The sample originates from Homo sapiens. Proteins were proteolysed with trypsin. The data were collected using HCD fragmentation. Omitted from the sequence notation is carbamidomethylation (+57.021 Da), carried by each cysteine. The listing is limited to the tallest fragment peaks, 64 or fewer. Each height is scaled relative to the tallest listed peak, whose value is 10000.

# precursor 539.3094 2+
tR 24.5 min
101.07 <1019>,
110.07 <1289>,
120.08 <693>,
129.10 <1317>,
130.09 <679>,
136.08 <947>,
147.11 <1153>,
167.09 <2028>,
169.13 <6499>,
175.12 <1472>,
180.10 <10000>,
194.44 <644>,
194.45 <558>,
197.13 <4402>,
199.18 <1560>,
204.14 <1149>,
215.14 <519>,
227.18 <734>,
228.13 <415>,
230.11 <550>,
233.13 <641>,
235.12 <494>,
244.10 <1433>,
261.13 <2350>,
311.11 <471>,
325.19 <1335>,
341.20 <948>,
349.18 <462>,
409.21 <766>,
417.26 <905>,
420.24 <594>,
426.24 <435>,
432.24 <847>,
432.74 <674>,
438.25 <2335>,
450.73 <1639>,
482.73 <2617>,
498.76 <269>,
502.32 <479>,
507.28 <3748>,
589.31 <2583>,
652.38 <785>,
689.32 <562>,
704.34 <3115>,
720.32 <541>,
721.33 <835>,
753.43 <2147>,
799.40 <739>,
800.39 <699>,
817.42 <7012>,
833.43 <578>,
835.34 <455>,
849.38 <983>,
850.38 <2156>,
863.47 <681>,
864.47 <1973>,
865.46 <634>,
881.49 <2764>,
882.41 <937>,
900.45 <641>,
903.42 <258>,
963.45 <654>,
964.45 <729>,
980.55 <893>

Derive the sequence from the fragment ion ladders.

Given a precursor m/z of 539.3094 and a charge of 2+, the neutral mass equals 1076.604 Da.

y ions in order from the C-terminus, measured from water plus a proton (19.018):
y1 147.11: +128.09 = K
y2 204.14: +57.03 = G
y3 341.20: +137.06 = H
y4 438.25: +97.05 = P
y6 652.38: +214.13 = perhaps L/I + T (order unknown)
y7 753.43: +101.05 = T
y8 881.49: +128.06 = Q
y9 980.55: +99.06 = V
Remainder from the last y ion to MH+: 97.06 = P

Stepping through the b ions from the N-terminus, beginning from a proton (1.007):
b2 197.13: +196.12 = perhaps P + V (order unknown)
b3 325.19: +128.06 = Q
b4 426.24: +101.05 = T

Sequence with mass gaps: PVQT[214.13]PHGK.

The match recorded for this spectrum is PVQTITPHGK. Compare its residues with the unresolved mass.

214.13 = IT (calculated 214.132)
The peptide's calculated mass is 1076.598 Da.

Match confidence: secure, 99%
Fragment matches: immonium Q 101.07 | immonium H 110.07 | y1-18 129.10 | y1-17 130.09 | y1 147.11 | a2 169.13 | b2 197.13 | y2 204.14 | b3 325.19 | y3 341.20 | b4-17 409.21 | y4-18 420.24 | b4 426.24 | y8-18^2 432.24 | y8-17^2 432.74 | y4 438.25 | y6 652.38 | y7 753.43 | y8-18 863.47 | y8-17 864.47 | y8 881.49 | y9 980.55